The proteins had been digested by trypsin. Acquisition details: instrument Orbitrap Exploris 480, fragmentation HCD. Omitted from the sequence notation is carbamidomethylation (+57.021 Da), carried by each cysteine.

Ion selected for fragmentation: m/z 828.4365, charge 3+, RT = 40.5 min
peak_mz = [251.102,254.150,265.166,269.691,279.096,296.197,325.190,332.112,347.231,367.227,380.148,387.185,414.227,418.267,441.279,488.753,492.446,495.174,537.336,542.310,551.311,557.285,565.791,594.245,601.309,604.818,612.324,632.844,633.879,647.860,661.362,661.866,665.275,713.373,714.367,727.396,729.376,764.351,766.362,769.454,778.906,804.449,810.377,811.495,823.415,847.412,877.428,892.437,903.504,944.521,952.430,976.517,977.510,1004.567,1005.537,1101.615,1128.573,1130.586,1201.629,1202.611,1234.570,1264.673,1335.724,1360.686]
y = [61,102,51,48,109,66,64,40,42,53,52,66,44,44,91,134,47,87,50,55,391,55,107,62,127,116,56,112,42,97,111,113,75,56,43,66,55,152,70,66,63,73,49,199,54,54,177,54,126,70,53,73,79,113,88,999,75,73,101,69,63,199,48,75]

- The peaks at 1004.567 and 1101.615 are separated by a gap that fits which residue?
  The gap is 97.048, which matches proline (P), residue mass 97.053.

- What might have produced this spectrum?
  YDTDVAVIVATAYPTVDTAVASLK
Probability: 0.99

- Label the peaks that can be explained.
  251.102 a2, 279.096 b2, 332.112 DTD internal, 347.231 y3, 380.148 b3, 418.267 y4, 495.174 b4, 542.310 y11-H2O(2+), 551.311 y11(2+), 594.245 b5, 632.844 y12(2+), 665.275 b6, 764.351 b7, 804.449 y8, 877.428 b8, 903.504 y9, 976.517 b9, 1004.567 y10, 1101.615 y11, 1130.586 b11-H2O, 1201.629 b12-H2O, 1264.673 y12, 1335.724 y13

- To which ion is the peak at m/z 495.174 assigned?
  The peak at m/z 495.174 belongs to b4, i.e. the first 4 residues (YDTD), charge 1+.

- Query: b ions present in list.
  b2, b3, b4, b5, b6, b7, b8 and b9.

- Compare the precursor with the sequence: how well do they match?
  The expected m/z is 828.4354, making the error +1.4 ppm.

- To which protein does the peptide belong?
  DNA-binding response regulator (MXAN_5592, Q1D0U2), residues 96 to 119.